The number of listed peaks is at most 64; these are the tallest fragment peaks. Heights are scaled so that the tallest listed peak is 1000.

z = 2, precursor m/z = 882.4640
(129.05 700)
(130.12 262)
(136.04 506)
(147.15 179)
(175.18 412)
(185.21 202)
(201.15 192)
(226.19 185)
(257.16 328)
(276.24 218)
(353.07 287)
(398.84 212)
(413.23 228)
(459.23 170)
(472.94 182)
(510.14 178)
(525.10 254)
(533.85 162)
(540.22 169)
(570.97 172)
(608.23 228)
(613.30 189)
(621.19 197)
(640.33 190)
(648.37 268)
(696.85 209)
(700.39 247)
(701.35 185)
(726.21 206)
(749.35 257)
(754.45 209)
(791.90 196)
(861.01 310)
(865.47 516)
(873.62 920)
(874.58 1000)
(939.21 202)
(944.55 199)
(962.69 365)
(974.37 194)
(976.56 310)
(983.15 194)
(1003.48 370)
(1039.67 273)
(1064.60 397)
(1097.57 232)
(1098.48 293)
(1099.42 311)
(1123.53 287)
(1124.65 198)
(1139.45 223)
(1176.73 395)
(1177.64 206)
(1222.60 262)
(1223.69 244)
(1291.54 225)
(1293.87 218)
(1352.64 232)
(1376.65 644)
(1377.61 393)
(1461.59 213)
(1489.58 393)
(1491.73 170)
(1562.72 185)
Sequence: AGQREVFFELNGQLR (firm)
Modifications: none
Molecular formula: C78H122N24O23
Mass error: +1.1 ppm
Intensity explained: 29%
Bond coverage: 10 of 14
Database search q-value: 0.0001
Precursor neutral mass: 1762.913 Da
Fragment annotation: 175.18 y1+; 700.39 y6+; 976.56 y8+; 1123.53 y9+; 1222.60 y10+; 754.45 y12++; 129.05 b2+; 257.16 b3+; 413.23 b4+; 1064.60 b9+; 1177.64 b10+; 1291.54 b11+; 613.30 a6+; 873.62 precursor-H2O++; 1124.65 y9+ iso1; 1223.69 y10+ iso1

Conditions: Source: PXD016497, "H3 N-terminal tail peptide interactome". The sample comes from Xenopus laevis. Experimental condition: material: egg extract; extract: biotinylated H3.3 N-terminal tail peptide pull-down, streptavidin beads. Cleavage enzyme: trypsin. Instrument used: Orbitrap Fusion. Fragmentation used: HCD. MS2 resolution: low (0.5 m/z tolerance).